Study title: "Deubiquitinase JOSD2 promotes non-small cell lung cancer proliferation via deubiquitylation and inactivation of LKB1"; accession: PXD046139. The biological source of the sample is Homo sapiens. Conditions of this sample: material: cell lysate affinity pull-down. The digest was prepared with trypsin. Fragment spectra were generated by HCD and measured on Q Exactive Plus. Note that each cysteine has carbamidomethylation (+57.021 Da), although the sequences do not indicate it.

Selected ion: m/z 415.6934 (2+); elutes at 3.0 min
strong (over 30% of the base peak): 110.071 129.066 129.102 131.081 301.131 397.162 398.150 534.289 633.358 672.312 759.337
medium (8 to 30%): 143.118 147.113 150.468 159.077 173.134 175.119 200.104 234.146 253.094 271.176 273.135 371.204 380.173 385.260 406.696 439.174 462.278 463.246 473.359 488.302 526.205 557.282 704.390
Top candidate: ASDWHSK (secure, 99%)
Modifications: none | Elemental formula: C36H51N11O12 | Theoretical neutral mass: 829.3719 Da | Cleavages seen: 6 of 6 | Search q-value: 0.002 | Organism: Homo sapiens | Residues the ladder does not order: none
Assigned peaks:
- 147.113: y1
- 234.146: y2
- 371.204: y3
- 557.282: y4
- 672.312: y5
- 759.337: y6
- 380.173: y6²⁺
- 159.077: b2
- 129.102: y1-H2O
- 131.081: a2
- 439.174: int DWH
- 526.205: int SDWH
- 110.071: H immonium